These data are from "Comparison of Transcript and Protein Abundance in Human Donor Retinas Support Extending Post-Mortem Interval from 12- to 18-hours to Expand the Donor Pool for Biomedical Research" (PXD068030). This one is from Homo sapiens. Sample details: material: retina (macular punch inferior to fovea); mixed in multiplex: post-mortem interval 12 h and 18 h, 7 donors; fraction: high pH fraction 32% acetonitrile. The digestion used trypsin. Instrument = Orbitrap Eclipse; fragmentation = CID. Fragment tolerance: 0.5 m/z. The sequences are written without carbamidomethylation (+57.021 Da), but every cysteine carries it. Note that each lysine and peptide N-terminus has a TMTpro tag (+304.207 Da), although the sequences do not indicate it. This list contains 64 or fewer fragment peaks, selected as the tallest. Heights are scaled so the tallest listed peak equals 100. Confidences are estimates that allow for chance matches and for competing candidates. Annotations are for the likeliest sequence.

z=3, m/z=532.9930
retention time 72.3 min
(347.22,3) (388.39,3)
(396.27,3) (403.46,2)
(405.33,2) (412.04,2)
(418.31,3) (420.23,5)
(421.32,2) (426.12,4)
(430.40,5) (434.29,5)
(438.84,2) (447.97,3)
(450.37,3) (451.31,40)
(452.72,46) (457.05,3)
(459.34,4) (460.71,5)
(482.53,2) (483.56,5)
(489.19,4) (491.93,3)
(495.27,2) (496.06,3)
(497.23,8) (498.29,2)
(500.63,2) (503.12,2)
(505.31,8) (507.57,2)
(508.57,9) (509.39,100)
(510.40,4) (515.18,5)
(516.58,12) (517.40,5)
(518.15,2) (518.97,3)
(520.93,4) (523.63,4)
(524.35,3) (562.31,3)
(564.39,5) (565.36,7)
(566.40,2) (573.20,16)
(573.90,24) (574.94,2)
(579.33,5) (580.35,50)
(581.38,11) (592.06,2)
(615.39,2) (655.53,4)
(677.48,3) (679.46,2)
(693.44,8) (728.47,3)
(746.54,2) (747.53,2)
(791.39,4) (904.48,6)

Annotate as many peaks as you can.
| m/z | ion |
|---|---|
| 451.31 | y1 |
| 580.35 | y2 |
| 693.44 | y3 |
| 677.48 | b3 |
| 791.39 | b4 |
| 904.48 | b5 |
| 452.72 | b5²⁺ |
| 509.39 | b6²⁺ |
| 573.90 | b7²⁺ |
| 434.29 | y1-NH3 |
| 562.31 | y2-H2O |
| 581.38 | y2 isotope |

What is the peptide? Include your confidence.
CLVNLIEK (99%)

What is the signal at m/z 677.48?
Identity of m/z 677.48: b3 - the first 3 residues (CLV), charge 1+.

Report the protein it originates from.
Complement factor B (CFB, P00751), residues 292 to 299.

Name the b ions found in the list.
b3, b4, b5, b6 and b7.

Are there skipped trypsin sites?
None present.